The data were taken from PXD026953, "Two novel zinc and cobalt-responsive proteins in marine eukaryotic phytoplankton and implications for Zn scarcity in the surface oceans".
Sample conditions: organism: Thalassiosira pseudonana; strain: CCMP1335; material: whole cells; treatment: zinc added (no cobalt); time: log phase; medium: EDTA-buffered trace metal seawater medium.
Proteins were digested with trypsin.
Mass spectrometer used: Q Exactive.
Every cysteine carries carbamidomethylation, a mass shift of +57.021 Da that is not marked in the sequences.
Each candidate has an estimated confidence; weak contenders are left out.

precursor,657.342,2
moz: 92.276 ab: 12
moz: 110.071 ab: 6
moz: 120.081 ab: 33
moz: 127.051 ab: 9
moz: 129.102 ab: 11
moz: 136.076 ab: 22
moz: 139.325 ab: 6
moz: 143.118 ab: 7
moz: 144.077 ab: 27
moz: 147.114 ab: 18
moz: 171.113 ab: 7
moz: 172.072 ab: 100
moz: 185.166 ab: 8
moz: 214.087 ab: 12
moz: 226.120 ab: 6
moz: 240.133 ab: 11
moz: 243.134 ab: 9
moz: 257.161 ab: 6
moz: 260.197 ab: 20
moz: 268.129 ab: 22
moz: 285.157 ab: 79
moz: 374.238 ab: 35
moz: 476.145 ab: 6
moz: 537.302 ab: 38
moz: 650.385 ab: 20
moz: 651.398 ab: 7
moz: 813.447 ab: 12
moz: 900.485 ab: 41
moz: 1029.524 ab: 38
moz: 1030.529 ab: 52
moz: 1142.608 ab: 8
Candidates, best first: {"NGLESYLYNLK": 0.99}
Modified residues: none
Molecular formula: C60H92N14O19
Monoisotopic mass: 1312.6663 Da
Intensity explained: 76%
Bonds covered: 9 of 10
Precursor neutral mass: 1312.669 Da
Matched peaks:
y1	147.114
y2	260.197
y3	374.238
y4	537.302
y5	650.385
y6	813.447
y7	900.485
y8	1029.524
y9	1142.608
b2	172.072
b3	285.157
y1-H2O	129.102
b3-NH3	268.129
a2	144.077
a3	257.161
GL-CO internal	143.118
GL internal	171.113
LE internal	243.134
immonium Y	136.076